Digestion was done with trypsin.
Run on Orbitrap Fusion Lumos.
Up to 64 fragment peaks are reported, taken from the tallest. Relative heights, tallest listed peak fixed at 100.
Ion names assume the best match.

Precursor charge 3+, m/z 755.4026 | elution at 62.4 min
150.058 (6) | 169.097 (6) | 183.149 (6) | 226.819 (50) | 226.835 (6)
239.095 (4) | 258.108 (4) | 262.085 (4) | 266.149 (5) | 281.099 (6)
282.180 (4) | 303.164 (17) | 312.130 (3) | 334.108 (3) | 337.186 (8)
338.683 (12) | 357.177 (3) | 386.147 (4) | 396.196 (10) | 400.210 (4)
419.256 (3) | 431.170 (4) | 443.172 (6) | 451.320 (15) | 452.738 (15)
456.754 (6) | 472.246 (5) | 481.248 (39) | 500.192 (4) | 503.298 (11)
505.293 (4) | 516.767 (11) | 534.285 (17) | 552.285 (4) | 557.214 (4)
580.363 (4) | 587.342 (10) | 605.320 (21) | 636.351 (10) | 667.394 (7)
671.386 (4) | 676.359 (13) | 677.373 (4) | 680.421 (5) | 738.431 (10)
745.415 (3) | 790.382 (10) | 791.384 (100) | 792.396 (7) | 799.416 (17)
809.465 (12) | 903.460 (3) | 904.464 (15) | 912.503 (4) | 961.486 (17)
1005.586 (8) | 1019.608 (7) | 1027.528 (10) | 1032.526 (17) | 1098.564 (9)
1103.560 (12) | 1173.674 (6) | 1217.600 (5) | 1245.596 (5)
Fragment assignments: {"y1+": 451.320, "y2+": 580.363, "b3+": 636.351, "y3+": 667.394, "y4+": 738.431, "b4+": 799.416, "y5+": 809.465, "b5+": 912.503, "y7+": 1019.608, "b6+": 1027.528, "b7+": 1098.564, "y9-CH4SO+": 1173.674, "a8+": 1217.600, "b8+": 1245.596}
Putative peptide: (+304.21)-TTEYIDAM(+15.99)PIAASEK(+304.21)
Posterior probability: 0.99
Next best: none found
Matched intensity: 18% | Bond coverage: 11 of 14 | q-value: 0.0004 | Observed mass: 2263.186 Da
Probably co-isolated: (+304.21)-NDAADLGAAGGM(+15.99)GGM(+15.99)GGMGGMM, 3+, precursor 755.65. Ions: y1+ 150.058, y2+ 281.099, b2+ 534.285, b3+ 605.320, b4+ 676.359, b5+ 791.384, b6+ 904.464, b7+ 961.486, b8+ 1032.526, b9+ 1103.560